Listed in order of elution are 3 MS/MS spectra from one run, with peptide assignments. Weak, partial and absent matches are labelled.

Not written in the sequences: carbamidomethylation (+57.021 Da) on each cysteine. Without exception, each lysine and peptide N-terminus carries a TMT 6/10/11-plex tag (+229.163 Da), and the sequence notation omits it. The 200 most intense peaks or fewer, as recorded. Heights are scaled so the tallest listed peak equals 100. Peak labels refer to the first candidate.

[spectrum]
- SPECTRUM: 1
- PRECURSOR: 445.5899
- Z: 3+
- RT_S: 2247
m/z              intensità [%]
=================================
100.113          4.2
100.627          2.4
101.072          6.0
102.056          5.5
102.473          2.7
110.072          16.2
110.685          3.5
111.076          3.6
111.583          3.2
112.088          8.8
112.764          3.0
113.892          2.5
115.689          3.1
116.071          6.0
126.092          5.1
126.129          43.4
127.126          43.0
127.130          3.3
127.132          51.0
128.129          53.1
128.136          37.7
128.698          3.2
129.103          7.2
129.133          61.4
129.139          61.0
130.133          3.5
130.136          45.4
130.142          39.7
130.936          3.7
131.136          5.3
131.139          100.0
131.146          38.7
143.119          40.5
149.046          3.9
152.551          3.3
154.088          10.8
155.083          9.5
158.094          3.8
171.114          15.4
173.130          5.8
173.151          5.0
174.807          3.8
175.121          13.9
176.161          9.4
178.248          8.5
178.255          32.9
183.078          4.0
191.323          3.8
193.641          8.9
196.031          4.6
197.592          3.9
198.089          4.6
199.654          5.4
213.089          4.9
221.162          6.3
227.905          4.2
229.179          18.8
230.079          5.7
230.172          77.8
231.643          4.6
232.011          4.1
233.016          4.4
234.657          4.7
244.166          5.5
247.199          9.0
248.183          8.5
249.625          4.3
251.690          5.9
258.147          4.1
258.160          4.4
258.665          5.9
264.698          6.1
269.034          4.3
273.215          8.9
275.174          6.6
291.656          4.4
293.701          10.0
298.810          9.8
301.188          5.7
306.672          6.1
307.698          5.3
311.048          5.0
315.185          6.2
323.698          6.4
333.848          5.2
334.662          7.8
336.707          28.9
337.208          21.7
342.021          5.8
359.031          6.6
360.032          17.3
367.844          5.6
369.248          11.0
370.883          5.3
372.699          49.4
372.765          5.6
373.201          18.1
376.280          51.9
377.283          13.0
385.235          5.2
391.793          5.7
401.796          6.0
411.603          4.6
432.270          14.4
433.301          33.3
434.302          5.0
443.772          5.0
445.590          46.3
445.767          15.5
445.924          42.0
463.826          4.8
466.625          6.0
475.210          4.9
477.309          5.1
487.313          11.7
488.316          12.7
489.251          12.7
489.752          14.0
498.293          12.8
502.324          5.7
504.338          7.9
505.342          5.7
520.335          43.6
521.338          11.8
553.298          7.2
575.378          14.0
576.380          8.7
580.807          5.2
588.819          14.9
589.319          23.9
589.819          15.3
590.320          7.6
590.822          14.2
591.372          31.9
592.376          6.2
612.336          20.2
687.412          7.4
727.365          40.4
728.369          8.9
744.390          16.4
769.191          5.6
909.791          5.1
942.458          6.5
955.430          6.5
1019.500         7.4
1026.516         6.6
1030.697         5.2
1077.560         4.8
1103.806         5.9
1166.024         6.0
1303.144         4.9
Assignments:
m/z 376.280: y1
m/z 433.301: y2
m/z 520.335: y3
m/z 591.372: y4
m/z 193.641: b1++
m/z 258.160: b2++
m/z 315.185: b3++
m/z 744.390: b4
m/z 372.699: b4++
m/z 502.324: y3-H2O
m/z 498.293: b2-NH3
m/z 612.336: b3-NH3
m/z 306.672: b3-NH3++
m/z 727.365: b4-NH3
m/z 942.458: b7-NH3
m/z 445.590: prec+++
m/z 102.056: immonium E
m/z 112.088: immonium R-NH3
m/z 230.172: tag ion
m/z 126.129: tag reporter
m/z 127.126: tag reporter
m/z 127.130: tag reporter
m/z 127.132: tag reporter
m/z 128.129: tag reporter
m/z 128.136: tag reporter
m/z 129.133: tag reporter
m/z 129.139: tag reporter
m/z 130.133: tag reporter
m/z 130.136: tag reporter
m/z 130.142: tag reporter
m/z 131.136: tag reporter
m/z 131.139: tag reporter
m/z 131.146: tag reporter
m/z 373.201: b4++ iso1
m/z 377.283: y1 iso1
m/z 434.302: y2 iso1
m/z 445.924: prec+++ iso1
m/z 521.338: y3 iso1
m/z 592.376: y4 iso1
m/z 728.369: b4-NH3 iso1
Top hit: RENDASGK
Confidence: 0.98
Theoretical neutral mass: 1333.7356 Da
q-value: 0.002
Observed mass: 1333.748 Da

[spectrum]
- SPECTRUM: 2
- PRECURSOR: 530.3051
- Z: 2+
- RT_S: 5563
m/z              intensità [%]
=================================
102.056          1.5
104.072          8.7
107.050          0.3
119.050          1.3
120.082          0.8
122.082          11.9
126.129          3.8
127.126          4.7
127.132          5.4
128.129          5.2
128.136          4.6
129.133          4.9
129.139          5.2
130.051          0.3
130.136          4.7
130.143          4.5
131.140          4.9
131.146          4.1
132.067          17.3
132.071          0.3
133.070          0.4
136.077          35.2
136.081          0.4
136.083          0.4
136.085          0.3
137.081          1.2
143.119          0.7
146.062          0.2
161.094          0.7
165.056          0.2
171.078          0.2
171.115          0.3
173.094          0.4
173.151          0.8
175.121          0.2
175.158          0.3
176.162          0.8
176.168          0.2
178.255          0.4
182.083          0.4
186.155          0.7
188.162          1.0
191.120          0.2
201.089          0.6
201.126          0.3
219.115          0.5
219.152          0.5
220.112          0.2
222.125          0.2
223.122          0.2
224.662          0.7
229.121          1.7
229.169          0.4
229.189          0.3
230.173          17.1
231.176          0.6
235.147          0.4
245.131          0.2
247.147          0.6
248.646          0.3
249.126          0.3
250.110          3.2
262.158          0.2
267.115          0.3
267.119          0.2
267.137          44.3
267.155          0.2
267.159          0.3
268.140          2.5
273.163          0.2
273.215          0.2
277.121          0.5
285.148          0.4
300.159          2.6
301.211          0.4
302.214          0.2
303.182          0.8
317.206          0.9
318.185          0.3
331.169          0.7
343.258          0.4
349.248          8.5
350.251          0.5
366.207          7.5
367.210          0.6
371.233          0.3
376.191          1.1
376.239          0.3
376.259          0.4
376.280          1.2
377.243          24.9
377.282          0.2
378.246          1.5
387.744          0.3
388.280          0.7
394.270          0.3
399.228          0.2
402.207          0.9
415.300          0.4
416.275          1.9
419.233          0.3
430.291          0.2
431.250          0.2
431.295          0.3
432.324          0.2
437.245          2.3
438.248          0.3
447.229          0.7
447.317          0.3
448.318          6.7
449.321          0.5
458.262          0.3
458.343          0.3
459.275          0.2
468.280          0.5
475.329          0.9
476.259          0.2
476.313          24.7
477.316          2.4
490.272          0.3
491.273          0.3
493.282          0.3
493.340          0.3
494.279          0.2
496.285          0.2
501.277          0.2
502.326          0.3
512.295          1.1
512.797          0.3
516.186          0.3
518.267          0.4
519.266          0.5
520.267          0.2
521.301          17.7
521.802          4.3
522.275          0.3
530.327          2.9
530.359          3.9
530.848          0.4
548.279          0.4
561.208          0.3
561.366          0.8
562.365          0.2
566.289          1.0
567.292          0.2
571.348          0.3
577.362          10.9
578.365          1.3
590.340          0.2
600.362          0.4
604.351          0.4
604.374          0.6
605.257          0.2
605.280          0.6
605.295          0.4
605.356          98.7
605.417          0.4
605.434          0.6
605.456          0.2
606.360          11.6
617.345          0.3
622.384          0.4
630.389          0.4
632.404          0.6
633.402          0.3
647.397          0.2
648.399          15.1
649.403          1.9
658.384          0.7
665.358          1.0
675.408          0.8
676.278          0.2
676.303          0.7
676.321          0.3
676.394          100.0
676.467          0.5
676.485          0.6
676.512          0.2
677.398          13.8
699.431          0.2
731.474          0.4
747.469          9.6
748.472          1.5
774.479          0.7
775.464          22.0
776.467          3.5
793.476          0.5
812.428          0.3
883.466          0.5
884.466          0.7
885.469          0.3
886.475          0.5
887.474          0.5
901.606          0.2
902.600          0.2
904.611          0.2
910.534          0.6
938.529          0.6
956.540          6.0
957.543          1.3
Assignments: no ion series assigned
Top hit: no peptide assigned
Observed mass: 1058.596 Da

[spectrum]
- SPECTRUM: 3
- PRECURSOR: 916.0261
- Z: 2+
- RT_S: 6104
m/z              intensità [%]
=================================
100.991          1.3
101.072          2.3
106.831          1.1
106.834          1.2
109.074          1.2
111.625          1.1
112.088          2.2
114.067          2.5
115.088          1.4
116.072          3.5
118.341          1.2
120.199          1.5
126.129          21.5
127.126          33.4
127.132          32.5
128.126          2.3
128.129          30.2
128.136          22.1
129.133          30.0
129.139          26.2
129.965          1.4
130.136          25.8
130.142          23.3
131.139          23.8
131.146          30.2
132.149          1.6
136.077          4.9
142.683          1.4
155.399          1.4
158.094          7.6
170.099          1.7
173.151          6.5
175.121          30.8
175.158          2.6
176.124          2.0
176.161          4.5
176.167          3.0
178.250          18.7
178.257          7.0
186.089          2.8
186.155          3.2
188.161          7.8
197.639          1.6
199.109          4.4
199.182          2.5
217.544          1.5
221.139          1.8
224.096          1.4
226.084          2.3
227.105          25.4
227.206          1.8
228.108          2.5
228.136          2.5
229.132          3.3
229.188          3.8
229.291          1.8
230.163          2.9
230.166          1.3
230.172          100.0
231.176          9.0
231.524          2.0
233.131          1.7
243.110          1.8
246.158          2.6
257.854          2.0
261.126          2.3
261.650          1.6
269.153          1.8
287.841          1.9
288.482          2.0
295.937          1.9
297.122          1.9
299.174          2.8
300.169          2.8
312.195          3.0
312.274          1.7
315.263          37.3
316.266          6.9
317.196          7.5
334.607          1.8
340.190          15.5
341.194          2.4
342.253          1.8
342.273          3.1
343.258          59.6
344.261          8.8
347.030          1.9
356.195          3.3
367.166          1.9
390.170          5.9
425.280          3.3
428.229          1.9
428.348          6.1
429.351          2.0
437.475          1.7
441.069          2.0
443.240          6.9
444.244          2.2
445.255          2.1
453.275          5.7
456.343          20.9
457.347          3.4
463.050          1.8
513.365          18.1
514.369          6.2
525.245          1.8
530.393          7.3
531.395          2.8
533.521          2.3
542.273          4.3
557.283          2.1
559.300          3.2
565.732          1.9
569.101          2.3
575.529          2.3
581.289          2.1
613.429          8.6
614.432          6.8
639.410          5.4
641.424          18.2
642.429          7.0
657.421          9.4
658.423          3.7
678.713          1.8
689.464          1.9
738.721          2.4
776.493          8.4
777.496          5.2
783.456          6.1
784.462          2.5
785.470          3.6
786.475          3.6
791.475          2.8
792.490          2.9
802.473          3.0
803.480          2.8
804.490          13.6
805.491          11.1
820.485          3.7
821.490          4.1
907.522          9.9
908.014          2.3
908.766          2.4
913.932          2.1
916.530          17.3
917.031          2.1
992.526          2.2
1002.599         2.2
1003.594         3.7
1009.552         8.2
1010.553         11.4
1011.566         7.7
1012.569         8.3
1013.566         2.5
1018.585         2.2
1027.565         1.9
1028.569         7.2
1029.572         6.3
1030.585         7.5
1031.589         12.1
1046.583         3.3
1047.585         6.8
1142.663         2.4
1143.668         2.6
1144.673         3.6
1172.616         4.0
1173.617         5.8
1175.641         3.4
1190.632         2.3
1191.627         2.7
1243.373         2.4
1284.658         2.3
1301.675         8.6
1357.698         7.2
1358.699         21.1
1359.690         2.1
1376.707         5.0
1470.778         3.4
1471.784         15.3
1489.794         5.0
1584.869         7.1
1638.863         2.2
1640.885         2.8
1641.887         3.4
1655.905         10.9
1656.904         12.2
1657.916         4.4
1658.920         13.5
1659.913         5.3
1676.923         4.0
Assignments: no ion series assigned
Top hit: no reliable match
Observed mass: 1830.038 Da

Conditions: In terms of species, the sample is from Desulfitobacterium hafniense DCB-2. Conditions of this sample: strain: DCB-2; material: cells; extract: OFF-Gel peptide fraction; fraction: 07. Proteins were proteolysed with trypsin. Acquisition details: instrument Orbitrap Fusion Lumos, fragmentation HCD.